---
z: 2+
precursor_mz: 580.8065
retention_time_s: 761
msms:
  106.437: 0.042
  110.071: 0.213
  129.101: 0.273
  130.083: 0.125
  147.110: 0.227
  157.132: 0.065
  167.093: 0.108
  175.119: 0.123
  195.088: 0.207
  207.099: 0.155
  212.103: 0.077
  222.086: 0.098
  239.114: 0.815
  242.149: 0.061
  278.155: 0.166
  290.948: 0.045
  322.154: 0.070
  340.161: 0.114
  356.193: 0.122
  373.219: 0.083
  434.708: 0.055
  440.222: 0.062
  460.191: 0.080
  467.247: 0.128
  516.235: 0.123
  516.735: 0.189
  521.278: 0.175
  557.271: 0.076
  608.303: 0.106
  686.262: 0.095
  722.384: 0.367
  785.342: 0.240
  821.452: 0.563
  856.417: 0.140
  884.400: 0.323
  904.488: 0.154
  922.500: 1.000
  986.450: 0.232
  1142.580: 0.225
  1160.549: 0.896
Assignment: THTVSYVPTR
Match confidence: 99%
Could also be: none in contention
Formula: C51H81N15O16
Calculated mass: 1159.5986 Da
Mass error: -0.1 ppm
Matched intensity: 45%
Cleavages seen: 5 of 9
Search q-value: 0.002
Neutral mass: 1159.598 Da
Residues whose order the peaks leave open: T1-H2, S5-V7, P8-T9
Explained peaks:
ion	m/z
H immonium	110.07
y1	175.12
b2	239.11
b3-H2O	322.15
b3	340.16
y3-NH3	356.19
y3	373.22
y9-H2O++	521.28
y6	722.38
y7	821.45
y8-H2O	904.49
y8	922.50

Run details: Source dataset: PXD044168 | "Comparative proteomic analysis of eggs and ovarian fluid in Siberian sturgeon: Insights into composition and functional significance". Sample species: Acipenser baerii. The proteins were cleaved with trypsin. Mass spectrometer: Orbitrap Exploris 480.